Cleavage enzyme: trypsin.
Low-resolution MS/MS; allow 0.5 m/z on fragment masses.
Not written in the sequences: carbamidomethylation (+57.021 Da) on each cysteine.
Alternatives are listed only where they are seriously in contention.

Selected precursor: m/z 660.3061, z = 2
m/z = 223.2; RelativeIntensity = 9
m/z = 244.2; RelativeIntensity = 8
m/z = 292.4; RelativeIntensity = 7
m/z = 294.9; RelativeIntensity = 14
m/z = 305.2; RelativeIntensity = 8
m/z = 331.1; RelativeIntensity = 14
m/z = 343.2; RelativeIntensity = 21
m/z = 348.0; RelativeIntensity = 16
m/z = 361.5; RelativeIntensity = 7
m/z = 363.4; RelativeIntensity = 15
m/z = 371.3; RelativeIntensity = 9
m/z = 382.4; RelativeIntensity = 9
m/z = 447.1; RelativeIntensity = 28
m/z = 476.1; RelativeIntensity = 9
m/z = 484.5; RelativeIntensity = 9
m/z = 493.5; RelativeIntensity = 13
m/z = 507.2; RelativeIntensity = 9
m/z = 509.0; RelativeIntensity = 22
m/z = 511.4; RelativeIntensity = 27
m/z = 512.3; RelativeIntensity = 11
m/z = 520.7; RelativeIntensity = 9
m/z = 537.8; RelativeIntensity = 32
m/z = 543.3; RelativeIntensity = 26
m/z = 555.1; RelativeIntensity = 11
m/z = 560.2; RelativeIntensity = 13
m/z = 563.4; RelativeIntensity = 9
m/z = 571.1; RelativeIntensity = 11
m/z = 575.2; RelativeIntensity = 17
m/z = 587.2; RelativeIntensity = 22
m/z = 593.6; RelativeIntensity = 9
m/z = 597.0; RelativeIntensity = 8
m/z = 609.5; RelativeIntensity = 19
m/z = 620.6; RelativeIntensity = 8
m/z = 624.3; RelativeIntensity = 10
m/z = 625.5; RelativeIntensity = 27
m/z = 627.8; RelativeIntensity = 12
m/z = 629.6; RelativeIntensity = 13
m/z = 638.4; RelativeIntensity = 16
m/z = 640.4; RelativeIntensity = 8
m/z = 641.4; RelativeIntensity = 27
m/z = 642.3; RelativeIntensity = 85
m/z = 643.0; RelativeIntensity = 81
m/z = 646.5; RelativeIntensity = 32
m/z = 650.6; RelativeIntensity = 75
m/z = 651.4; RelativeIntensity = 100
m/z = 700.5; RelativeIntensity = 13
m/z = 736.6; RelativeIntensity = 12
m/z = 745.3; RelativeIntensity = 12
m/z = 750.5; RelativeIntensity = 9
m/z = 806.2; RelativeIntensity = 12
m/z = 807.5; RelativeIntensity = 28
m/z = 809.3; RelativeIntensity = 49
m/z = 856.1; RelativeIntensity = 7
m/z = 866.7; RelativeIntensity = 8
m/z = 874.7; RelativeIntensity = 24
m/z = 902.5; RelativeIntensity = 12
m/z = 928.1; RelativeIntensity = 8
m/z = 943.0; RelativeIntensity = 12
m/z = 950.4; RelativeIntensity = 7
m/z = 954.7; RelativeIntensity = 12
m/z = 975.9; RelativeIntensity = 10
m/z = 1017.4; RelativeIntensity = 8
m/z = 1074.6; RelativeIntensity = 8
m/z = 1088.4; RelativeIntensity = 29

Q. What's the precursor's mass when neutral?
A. Subtract 1.00728 from the m/z and multiply the result by 2: 1318.598 Da.

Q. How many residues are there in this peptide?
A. Its length is 11 residues.

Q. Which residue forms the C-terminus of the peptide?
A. Arginine [R].

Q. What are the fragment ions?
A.
mz,ion
447.1,y4
575.2,y5 +Q
646.5,y6 +A
809.3,y7 +Y
543.3,y9++ +FE
745.3,b6
1088.4,b9 +QSQ
651.4,precursor-H2O++

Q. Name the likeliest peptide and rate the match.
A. YAFEYAQSQGR
Certainty: 99%